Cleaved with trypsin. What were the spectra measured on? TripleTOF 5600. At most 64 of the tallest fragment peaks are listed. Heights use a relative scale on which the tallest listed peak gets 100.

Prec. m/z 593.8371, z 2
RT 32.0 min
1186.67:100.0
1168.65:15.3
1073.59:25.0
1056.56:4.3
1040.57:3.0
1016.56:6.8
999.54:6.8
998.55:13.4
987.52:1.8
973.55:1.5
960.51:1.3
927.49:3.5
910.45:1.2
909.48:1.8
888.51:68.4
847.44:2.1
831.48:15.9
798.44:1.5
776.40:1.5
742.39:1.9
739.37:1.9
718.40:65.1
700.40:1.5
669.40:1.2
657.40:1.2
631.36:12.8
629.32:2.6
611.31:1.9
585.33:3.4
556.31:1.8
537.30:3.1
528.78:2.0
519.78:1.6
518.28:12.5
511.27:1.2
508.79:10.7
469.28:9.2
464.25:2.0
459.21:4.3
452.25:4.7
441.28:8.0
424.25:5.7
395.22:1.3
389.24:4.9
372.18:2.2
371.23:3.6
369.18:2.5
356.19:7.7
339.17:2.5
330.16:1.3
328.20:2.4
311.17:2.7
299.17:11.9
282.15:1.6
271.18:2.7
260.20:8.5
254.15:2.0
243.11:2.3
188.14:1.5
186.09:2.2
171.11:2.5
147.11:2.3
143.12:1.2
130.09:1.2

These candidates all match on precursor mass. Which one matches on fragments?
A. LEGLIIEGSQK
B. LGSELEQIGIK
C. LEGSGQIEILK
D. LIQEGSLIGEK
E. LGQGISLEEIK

E, namely LGQGISLEEIK. Matched fragment ions of the b and y series: 4 for A, 10 for B, 6 for C, 5 for D and 21 for E.

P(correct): 0.99
Fragment ions: 147.11 y1 | 260.20 y2 | 389.24 y3 | 518.28 y4 | 631.36 y5 | 718.40 y6 | 831.48 y7 | 888.51 y8 | 1016.56 y9 | 508.79 y9++ | 1073.59 y10 | 537.30 y10++ | 171.11 b2 | 299.17 b3 | 356.19 b4 | 469.28 b5 | 556.31 b6 | 669.40 b7 | 798.44 b8 | 927.49 b9 | 1040.57 b10 | 130.09 y1-NH3 | 371.23 y3-H2O | 700.40 y6-H2O | 998.55 y9-H2O | 999.54 y9-NH3 | 1056.56 y10-NH3 | 528.78 y10-NH3++ | 282.15 b3-NH3 | 339.17 b4-NH3 | 452.25 b5-NH3 | 909.48 b9-H2O | 910.45 b9-NH3 | 143.12 a2 | 271.18 a3 | 328.20 a4 | 441.28 a5 | 585.33 prec-NH3++ | 1186.67 prec | 186.09 internal GQ | 243.11 internal GQG | 330.16 internal SLE | 372.18 internal LEE | 459.21 internal SLEE